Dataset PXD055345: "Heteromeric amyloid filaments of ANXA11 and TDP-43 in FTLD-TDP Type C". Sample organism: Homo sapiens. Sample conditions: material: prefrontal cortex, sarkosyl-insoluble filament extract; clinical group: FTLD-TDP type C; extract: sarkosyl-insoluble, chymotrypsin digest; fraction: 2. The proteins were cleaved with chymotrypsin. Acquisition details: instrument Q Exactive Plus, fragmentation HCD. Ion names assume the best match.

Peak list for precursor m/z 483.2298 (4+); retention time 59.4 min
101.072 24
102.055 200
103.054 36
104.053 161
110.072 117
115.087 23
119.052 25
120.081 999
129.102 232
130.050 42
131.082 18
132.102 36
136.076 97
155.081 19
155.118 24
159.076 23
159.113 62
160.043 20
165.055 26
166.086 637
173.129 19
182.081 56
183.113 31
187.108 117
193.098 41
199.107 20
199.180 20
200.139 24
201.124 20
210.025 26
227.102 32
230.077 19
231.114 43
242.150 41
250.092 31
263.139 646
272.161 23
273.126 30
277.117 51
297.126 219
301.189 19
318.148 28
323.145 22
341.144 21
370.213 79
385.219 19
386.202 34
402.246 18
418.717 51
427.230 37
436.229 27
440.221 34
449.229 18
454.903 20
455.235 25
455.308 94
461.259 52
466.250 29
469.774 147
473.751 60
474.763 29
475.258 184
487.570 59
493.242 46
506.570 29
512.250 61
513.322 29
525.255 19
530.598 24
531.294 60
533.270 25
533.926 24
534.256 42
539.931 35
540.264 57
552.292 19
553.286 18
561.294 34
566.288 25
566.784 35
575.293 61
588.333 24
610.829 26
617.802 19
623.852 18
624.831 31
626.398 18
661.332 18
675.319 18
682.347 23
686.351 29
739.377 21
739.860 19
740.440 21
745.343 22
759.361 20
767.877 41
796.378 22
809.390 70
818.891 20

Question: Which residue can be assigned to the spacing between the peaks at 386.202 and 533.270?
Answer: The spacing of 147.068 matches phenylalanine (F), whose residue mass is 147.068.

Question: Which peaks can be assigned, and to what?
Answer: 120.081 imm(F) | 166.086 y1 | 102.055 imm(E) | 110.072 imm(H) | 809.390 b15-H2O++ | 512.250 b14+++ | 575.293 b10++ | 277.117 y2-H2O | 493.242 b13+++ | 767.877 b14++ | 566.784 b10-NH3++ | 386.202 b4 | 183.113 b2-NH3 | 624.831 b11++ | 455.235 b12+++ 13C | 566.288 b10-H2O++ | 533.270 b5 | 200.139 b2 | 101.072 imm(Q) | 759.361 b14-NH3++ | 454.903 b12+++ | 661.332 b6

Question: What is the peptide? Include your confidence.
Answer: KAADFQLHTHVNDGTEF
Estimated probability: 0.90
Other candidates: n/a

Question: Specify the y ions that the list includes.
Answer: y1.